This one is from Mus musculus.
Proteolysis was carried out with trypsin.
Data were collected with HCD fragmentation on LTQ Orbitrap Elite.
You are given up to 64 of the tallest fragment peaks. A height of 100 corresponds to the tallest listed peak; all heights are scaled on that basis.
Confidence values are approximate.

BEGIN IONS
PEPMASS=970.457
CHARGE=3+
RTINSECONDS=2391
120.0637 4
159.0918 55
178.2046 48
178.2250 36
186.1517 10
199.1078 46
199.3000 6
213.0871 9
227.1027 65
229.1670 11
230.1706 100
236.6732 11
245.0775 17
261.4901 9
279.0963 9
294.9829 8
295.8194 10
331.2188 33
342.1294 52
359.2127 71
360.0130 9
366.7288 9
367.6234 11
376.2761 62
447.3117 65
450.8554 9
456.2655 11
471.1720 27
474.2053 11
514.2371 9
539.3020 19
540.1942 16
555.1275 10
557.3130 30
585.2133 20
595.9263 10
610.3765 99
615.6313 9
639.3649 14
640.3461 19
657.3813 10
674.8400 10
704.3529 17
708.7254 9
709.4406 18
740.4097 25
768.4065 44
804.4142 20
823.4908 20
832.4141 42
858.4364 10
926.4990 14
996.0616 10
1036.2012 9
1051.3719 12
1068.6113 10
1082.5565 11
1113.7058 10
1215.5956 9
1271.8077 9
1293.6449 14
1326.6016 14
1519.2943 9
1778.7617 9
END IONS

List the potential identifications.
[TMT6plex]-EPTM[Oxidation]QWQEDPEPEDENVYAK[TMT6plex] 0.99

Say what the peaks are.
* 376.2761 = y1+
* 447.3117 = y2+
* 610.3765 = y3+
* 709.4406 = y4+
* 823.4908 = y5+
* 1293.6449 = y9+
* 359.2127 = b1+
* 456.2655 = b2+
* 557.3130 = b3+
* 704.3529 = b4+
* 832.4141 = b5+
* 539.3020 = b3-H2O+
* 640.3461 = b4-CH4SO+
* 768.4065 = b5-CH4SO+
* 331.2188 = a1+
* 804.4142 = a5+
* 342.1294 = int. EDP
* 471.1720 = int. EDPE
* 474.2053 = int. PTM[Oxidation]Q
* 585.2133 = int. PEDEN
* 159.0918 = immonium W
* 230.1706 = tag ion

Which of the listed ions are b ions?
b1, b2, b3, b4 and b5.

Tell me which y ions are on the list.
y1, y2, y3, y4, y5 and y9.